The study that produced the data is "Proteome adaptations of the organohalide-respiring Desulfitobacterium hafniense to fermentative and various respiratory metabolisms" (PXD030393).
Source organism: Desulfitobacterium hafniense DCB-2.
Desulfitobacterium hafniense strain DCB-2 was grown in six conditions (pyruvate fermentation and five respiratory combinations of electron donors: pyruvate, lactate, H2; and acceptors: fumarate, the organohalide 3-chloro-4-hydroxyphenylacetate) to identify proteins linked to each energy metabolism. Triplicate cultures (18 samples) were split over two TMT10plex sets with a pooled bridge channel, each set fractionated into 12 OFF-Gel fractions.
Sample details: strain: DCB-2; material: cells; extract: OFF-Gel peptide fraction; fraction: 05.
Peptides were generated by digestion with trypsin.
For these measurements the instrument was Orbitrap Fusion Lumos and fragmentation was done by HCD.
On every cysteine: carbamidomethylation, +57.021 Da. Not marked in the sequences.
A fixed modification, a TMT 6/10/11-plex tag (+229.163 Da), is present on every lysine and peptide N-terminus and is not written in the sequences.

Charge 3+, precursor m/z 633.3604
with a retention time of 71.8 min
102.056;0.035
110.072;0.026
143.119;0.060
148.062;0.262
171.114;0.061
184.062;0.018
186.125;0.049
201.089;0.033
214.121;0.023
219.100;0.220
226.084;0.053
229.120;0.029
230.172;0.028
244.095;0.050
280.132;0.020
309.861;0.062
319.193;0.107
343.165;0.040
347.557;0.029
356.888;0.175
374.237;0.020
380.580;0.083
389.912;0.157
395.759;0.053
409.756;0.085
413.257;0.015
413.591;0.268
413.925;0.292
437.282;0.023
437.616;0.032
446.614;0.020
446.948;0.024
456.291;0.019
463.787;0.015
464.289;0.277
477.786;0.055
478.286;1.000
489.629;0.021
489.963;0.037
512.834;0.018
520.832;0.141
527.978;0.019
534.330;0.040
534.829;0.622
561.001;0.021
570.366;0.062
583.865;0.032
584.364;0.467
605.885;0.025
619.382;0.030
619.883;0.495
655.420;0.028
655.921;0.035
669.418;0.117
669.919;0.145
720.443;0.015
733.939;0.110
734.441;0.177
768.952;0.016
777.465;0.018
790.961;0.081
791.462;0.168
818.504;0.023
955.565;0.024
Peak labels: 148.062 = y1, 219.100 = y2, 374.237 = b2²⁺, 818.504 = b3, 409.756 = b3²⁺, 955.565 = b4, 478.286 = b4²⁺, 534.829 = b5²⁺, 584.364 = b6²⁺, 619.883 = b7²⁺, 669.418 = b8²⁺, 733.939 = b9²⁺, 790.961 = b10²⁺, 201.089 = y2-H2O, 143.119 = internal-VA-CO, 171.114 = internal-VA, 186.125 = internal-NV-CO, 214.121 = internal-NV, 226.084 = internal-EN-H2O, 229.120 = internal-VE, 244.095 = internal-EN, 343.165 = internal-VEN, 102.056 = imm(E), 110.072 = imm(H), 230.172 = intact tag, 669.919 = b8²⁺+i, 734.441 = b9²⁺+i
Putative IDs: {"KCAHLVAVENVAE": "99%"}
Modified residues: only the fixed ones
Explained intensity: 64%
Bond coverage: 11 of 12
From protein: Large ribosomal subunit protein uL30 (rpmD, B8G1Y4)
Observed mass: 1897.059 Da